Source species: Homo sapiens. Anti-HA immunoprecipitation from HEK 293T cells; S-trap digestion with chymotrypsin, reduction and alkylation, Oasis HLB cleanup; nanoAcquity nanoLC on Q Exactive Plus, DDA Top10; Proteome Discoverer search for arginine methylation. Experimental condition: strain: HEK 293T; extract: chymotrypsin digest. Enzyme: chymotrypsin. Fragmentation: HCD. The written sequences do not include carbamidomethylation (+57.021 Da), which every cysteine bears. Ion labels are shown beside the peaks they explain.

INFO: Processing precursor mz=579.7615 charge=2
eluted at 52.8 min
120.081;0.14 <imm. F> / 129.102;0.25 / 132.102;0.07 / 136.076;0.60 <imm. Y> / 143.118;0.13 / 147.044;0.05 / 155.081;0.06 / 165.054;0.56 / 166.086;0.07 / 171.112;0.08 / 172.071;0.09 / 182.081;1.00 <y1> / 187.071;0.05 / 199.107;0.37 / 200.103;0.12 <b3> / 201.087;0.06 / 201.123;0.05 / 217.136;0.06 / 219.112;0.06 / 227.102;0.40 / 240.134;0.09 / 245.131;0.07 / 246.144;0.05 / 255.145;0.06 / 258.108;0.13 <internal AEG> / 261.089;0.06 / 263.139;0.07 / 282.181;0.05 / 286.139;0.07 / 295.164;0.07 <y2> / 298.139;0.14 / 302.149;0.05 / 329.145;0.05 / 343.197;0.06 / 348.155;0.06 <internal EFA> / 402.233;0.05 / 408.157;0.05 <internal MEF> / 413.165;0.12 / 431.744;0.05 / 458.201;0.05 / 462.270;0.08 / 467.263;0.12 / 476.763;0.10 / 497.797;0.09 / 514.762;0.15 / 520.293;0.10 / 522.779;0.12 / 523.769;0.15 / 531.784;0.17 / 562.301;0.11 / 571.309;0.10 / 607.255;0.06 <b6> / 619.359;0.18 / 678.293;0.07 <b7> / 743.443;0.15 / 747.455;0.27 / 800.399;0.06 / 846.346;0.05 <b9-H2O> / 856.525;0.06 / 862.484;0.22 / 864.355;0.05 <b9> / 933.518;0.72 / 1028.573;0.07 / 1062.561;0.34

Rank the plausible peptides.
AGAMEFAEGLY, confident, 99%

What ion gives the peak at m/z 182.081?
The peak at m/z 182.081 is assigned to y1, which represents the last residue (Y), charge 1+.